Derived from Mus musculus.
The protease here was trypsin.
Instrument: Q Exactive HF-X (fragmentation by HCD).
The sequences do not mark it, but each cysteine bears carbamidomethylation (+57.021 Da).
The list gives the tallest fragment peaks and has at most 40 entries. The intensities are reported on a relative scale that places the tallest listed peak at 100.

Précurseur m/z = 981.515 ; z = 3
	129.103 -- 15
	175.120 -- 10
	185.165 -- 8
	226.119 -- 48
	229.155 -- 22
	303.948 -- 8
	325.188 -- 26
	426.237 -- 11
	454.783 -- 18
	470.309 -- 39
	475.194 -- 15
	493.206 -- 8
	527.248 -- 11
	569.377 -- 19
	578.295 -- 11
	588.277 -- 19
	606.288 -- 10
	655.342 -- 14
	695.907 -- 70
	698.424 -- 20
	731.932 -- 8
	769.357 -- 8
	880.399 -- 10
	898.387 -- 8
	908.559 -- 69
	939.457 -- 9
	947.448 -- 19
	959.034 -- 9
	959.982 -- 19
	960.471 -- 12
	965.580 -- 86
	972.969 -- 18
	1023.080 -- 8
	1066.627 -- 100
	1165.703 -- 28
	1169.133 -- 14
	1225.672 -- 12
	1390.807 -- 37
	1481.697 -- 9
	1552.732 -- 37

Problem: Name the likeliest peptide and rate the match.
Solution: GGAGSYIYEKPQTEAPQVTGPIEVPVVR 99%

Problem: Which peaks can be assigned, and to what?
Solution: y(1) at 175.120, internal-PQ at 226.119, internal-PQV at 325.188, internal-PQVT at 426.237, y(8)^2 at 454.783, y(4) at 470.309, b(6)-H2O at 475.194, b(6) at 493.206, internal-SYIY at 527.248, y(5) at 569.377, a(7) at 578.295, b(7)-H2O at 588.277, b(7) at 606.288, y(13)^2 at 695.907, y(6) at 698.424, b(8) at 769.357, b(9) at 898.387, y(8) at 908.559, y(18)^2 at 959.034, y(9) at 965.580, y(19)^2 at 1023.080, y(10) at 1066.627, y(11) at 1165.703, y(21)^2 at 1169.133, y(22)^2 at 1225.672, y(13) at 1390.807, b(14) at 1481.697, b(15) at 1552.732

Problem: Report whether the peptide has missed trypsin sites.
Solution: No site was missed.

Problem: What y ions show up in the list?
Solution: y1, y4, y5, y6, y8, y9, y10, y11, y13, y18, y19, y21 and y22.